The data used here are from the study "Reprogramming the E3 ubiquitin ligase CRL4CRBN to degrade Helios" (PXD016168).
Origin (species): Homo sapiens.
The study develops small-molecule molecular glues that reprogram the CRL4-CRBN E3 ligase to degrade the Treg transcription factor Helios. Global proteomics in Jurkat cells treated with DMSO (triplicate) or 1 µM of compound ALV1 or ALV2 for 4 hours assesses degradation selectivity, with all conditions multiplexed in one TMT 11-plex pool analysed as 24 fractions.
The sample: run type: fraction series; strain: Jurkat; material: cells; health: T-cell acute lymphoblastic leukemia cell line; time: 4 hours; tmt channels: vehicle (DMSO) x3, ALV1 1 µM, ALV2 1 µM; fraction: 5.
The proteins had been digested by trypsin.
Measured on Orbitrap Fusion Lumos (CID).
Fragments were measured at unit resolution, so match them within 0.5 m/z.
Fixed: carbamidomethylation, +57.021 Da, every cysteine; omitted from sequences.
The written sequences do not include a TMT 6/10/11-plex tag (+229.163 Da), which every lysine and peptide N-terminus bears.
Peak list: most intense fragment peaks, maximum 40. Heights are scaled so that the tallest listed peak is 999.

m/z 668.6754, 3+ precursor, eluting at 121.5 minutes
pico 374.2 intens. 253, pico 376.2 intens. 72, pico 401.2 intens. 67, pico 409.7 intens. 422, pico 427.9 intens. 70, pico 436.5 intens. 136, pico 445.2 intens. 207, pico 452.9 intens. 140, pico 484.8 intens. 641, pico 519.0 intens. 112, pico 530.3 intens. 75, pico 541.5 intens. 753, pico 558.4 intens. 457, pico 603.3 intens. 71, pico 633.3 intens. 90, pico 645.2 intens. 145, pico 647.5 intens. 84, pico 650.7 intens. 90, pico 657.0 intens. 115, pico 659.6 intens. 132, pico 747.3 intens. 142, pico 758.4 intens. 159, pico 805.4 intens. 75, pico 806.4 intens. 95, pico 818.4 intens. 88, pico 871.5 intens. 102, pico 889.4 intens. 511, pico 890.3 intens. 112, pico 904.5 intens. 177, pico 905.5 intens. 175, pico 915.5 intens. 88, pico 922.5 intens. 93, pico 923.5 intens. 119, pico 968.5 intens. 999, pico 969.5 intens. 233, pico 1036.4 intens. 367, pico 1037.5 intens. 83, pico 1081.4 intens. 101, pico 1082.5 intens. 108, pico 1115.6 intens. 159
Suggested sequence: DSSNNAAFPILDHFAR
ID confidence: 99%
Could also be: none close
Modifications: only the fixed ones
Elemental formula: C86[13C]4H135N24[15N]O27
Theoretical neutral mass: 2003.0064 Da
Precursor mass error: -1.0 ppm
Explained intensity: 65%
Bonds covered: 11 of 15
Neutral mass: 2003.004 Da
Matched peaks: y3-NH3 (376.2) | b6 2+ (409.7) | b7 2+ (445.2) | y8 2+ (484.8) | y4 (530.3) | y9 2+ (558.4) | b4 (633.3) | y5 (645.2) | b5 (747.3) | y6 (758.4) | b13 2+ (806.4) | b6 (818.4) | y7 (871.5) | b7 (889.4) | b7 isotope (890.3) | b15 2+ (915.5) | y8 (968.5) | y8 isotope (969.5) | b8 (1036.4) | b8 isotope (1037.5) | y9 (1115.6)